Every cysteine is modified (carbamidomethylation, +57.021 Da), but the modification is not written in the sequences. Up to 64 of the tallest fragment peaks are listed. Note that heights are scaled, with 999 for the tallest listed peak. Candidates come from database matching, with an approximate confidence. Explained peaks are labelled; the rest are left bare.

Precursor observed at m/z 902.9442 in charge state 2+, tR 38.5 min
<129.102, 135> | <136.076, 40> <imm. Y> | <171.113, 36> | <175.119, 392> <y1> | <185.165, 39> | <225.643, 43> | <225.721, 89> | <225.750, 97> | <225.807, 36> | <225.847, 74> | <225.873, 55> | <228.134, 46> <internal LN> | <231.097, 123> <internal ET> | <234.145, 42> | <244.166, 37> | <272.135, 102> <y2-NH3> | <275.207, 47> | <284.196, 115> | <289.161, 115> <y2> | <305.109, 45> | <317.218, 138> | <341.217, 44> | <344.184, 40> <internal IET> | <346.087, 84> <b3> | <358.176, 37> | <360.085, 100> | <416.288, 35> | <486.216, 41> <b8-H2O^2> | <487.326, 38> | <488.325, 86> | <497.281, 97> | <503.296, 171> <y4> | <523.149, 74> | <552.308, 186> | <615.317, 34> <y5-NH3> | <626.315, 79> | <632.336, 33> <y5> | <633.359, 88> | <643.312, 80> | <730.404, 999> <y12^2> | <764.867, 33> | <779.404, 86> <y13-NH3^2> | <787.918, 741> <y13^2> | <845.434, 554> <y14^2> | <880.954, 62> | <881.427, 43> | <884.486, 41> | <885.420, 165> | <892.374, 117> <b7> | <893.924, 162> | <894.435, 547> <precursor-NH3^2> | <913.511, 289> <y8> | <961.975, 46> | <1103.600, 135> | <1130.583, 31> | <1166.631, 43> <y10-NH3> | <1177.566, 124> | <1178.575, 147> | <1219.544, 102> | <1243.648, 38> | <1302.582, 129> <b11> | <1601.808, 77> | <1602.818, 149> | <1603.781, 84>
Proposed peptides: {"DDDYLNRPAIETINR": 0.99}
Elemental formula: C76H121N23O28
Calculated monoisotopic mass: 1803.8751 Da
Error: -0.7 ppm
Share of listed intensity explained: 58%
Protein's organism: Psylliodes chrysocephalus
Observed mass: 1803.874 Da

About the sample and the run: organism=Psylliodes chrysocephalus. Sample conditions: material: whole body, adult females (pool of 4). The enzyme used for digestion was trypsin. Mass spectrometer Q Exactive, fragmentation HCD.